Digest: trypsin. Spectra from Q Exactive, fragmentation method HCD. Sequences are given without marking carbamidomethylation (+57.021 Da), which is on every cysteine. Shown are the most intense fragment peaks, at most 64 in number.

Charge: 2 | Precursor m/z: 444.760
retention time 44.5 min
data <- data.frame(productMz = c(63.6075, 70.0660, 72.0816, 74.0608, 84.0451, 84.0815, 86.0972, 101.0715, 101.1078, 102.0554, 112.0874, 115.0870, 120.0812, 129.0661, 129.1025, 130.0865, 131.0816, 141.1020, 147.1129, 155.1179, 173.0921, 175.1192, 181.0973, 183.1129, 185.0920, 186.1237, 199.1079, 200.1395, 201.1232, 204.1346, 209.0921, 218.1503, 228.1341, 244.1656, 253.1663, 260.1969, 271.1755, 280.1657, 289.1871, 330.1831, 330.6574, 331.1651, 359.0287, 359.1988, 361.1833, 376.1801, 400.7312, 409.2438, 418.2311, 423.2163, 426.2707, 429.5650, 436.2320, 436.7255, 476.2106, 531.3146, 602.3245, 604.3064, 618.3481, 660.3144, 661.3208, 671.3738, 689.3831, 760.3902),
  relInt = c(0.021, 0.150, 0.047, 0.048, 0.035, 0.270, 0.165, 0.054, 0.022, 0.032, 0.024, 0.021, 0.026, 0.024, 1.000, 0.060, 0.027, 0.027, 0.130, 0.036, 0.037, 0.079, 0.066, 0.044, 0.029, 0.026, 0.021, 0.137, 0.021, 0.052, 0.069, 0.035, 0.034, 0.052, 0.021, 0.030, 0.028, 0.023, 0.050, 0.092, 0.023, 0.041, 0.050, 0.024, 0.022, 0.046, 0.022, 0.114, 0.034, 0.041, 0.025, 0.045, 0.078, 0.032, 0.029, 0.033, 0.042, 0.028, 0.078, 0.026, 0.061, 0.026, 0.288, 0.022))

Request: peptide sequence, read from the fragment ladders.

Precursor: m/z 444.760; charge: 2+; neutral mass: 887.505 Da.

y ions read from the C-terminal end; the starting point is water plus a proton (19.018):
y1 147.1129: +128.0951 = K
y2 218.1503: +71.0374 = A
y3 289.1871: +71.0368 = A
y4 418.2311: +129.0440 = E
y5 531.3146: +113.0835 = L/I
y6 618.3481: +87.0335 = S
y7 689.3831: +71.0350 = A
Mass difference, last y ion to MH+: 199.13 = a gap (could be A + K, in either order)

b ladder as read from the N-terminus, with a proton (1.007) as the base:
b2 200.1395: +199.1322 = a gap (could be A + K, in either order)
b3 271.1755: +71.0360 = A
b ion 671.3738: +400.1983 = residues not identified by this step
Subtracting water and the last b ion from MH+: 199.13 = a gap (could be A + K, in either order)

These singly charged ions give only part of the sequence: [199.1322]ASLEAAK. Leu and Ile weigh the same, so both are written L.

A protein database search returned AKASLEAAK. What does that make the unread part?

199.1322: AK, 199.132 by calculation
The whole peptide comes to 887.508 Da, against 887.505 measured.

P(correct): 90%
Ion assignments:
immonium E-H2O: 84.0451
immonium K-NH3: 84.0815
immonium L/I: 86.0972
immonium K: 101.1078
immonium E: 102.0554
y1-H2O: 129.1025
y1-NH3: 130.0865
y1: 147.1129
b2-NH3: 183.1129
b2: 200.1395
y2-NH3: 201.1232
y2: 218.1503
b3-H2O: 253.1663
b3: 271.1755
y3: 289.1871
y8-NH3(2+): 400.7312
y8(2+): 409.2438
y4: 418.2311
y5: 531.3146
y6: 618.3481
b7: 671.3738
y7: 689.3831